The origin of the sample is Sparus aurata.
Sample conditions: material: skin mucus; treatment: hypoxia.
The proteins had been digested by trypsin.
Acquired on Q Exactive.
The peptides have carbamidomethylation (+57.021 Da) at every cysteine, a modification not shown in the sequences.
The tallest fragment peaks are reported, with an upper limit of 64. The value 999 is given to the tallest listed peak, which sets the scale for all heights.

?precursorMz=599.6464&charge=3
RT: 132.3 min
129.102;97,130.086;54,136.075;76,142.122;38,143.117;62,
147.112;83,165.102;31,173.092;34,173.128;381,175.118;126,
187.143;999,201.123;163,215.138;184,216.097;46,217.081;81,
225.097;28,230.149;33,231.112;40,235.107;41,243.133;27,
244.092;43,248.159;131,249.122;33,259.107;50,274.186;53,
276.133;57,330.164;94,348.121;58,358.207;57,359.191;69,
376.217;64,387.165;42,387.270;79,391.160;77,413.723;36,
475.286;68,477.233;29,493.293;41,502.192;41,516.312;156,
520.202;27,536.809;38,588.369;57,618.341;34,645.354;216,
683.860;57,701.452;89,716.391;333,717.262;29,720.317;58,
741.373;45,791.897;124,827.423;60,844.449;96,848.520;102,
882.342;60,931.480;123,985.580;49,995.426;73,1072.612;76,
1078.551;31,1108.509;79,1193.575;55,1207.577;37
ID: TLTDMYSHFLLVQTK (very strong)
PTMs: none
Elemental formula: C82H129N19O24S
Backbone bonds with an ion: 13 of 14
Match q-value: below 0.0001
Measured neutral mass: 1795.917 Da
Assigned peaks: [(129.102, "y1-H2O"), (130.086, "y1-NH3"), (136.075, "imm. Y"), (147.112, "y1"), (187.143, "a2"), (215.138, "b2"), (217.081, "TD internal"), (225.097, "SH internal"), (230.149, "y2-H2O"), (248.159, "y2"), (330.164, "LTD internal"), (348.121, "TDM internal"), (358.207, "y3-H2O"), (359.191, "y3-NH3"), (376.217, "y3"), (475.286, "y4"), (493.293, "y8^2"), (536.809, "y9^2"), (588.369, "y5"), (618.341, "y10^2"), (683.860, "y11^2"), (701.452, "y6"), (741.373, "y12^2"), (791.897, "y13^2"), (848.520, "y7"), (985.580, "y8"), (1072.612, "y9")]